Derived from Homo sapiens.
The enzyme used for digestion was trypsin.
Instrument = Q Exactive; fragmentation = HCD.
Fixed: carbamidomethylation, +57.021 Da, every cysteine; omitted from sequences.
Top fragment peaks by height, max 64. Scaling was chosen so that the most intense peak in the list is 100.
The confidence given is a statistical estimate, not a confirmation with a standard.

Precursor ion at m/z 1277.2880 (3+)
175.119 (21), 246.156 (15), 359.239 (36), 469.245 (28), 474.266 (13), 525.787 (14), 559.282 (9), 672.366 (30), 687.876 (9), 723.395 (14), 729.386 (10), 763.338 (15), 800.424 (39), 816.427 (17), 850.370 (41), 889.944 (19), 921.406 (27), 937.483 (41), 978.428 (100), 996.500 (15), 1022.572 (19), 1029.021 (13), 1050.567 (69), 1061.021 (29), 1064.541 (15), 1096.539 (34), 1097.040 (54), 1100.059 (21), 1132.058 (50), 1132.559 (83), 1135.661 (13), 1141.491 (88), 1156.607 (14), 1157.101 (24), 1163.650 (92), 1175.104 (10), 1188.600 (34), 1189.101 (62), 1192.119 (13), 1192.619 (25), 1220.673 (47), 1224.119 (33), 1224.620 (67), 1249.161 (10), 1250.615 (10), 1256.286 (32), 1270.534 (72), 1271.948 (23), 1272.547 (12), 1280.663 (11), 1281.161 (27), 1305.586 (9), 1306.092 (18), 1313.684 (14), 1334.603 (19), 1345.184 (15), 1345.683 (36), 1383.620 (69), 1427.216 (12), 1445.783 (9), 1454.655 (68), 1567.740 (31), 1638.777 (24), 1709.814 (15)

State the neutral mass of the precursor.
From (m/z − 1.00728) × 3 we get 3828.842 Da.

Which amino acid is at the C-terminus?
Residue: arginine (R).

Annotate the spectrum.
175.119 (y1); 246.156 (y2); 359.239 (y3); 474.266 (y4); 763.338 (y6); 850.370 (y7); 921.406 (y8); 978.428 (y9); 1141.491 (y10); 1270.534 (y11); 1383.620 (y12); 1454.655 (y13); 1567.740 (y14); 1638.777 (y15); 1709.814 (y16); 1305.586 (y25^2); 559.282 (b5); 672.366 (b6); 729.386 (b7); 800.424 (b8); 937.483 (b9); 469.245 (b9^2); 1050.567 (b10); 525.787 (b10^2); 1163.650 (b11); 1220.673 (b12); 687.876 (b14^2); 1445.783 (b15); 723.395 (b15^2); 816.427 (b17^2); 889.944 (b18^2); 996.500 (b20^2); 1061.021 (b21^2); 1096.539 (b22^2); 1132.058 (b23^2); 1188.600 (b24^2); 1224.119 (b25^2); 1280.663 (b26^2); 1345.184 (b27^2); 1022.572 (a10); 1135.661 (a11); 1097.040 (b22^2 M+1); 1132.559 (b23^2 M+1); 1189.101 (b24^2 M+1); 1224.620 (b25^2 M+1); 1281.161 (b26^2 M+1); 1306.092 (y25^2 M+1); 1345.683 (b27^2 M+1)

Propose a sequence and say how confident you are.
STDRVLGAHILGPGAGEM[Oxidation]VNEAALALEYGASCEDIAR (99%)

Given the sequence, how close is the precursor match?
The calculated value is m/z 1277.2876, and the resulting error is +0.3 ppm.

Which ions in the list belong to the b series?
b5, b6, b7, b8, b9, b10, b11, b12, b14, b15, b17, b18, b20, b21, b22, b23, b24, b25, b26 and b27.

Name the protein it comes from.
Dihydrolipoyl dehydrogenase, mitochondrial (DLD, P09622), residues 446 to 482.